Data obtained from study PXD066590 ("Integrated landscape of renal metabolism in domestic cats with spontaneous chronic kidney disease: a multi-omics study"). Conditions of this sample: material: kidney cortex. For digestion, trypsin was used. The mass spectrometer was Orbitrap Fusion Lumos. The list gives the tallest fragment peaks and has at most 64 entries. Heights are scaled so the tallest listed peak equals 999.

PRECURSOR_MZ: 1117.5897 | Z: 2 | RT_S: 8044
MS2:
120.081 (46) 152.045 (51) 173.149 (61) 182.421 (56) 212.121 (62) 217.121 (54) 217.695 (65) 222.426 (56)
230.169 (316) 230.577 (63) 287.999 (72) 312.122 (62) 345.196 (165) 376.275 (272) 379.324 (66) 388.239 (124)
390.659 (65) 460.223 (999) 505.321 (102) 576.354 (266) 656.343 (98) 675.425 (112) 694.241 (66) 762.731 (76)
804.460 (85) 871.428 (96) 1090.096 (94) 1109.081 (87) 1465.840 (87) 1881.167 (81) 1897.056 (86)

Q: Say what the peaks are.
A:
  376.275 y1 +K[TMT6plex]
  505.321 y2 +E
  576.354 y3 +A
  675.425 y4 +V
  804.460 y5 +E
  345.196 b1 +[TMT6plex]-D
  460.223 b2 +D
  656.343 b4 +PV
  871.428 b6 +TN
  1109.081 prec-NH3^2+
  120.081 imm(F)
  230.169 intact tag

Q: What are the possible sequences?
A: [TMT6plex]-DDPVTNLNNAFEVAEK[TMT6plex]
Estimated confidence: 99%

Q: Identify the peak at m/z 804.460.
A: Peak at m/z 804.460, assigned y5: the last 5 residues (EVAEK), charge 1+.